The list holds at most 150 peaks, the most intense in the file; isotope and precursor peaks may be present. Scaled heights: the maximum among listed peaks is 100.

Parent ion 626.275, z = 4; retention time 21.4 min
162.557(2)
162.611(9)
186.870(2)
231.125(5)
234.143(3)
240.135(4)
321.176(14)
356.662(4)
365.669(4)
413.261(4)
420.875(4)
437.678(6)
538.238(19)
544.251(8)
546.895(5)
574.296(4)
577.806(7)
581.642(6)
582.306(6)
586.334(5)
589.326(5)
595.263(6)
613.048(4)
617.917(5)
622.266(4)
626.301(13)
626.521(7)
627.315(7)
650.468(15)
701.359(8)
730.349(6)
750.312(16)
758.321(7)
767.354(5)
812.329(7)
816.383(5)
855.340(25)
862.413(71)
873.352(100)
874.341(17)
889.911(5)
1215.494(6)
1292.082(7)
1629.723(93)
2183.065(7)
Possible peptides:
- ERHN(+0.98)GYDPC(+57.02)NMKHPTDLDSSK	85%
Mods: deamidation on N4 and carbamidomethylation on C9 | Share of listed intensity explained: 60% | Bond coverage: 7 of 20 | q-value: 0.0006 | Neutral mass: 2501.071 Da
Fragment annotation:
234.143  y2
321.176  y3
862.413  y8
1629.723  y14
538.238  b4
595.263  b5
758.321  b6
873.352  b7
855.340  b7-H2O
812.329  b13-NH3^2+

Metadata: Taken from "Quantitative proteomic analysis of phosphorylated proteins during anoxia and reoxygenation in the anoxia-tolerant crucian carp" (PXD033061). Sample from Carassius carassius. Conditions of this sample: material: brain; extract: phosphopeptides (TiO2 enrichment). The proteins had been digested by trypsin. Recorded on Q Exactive.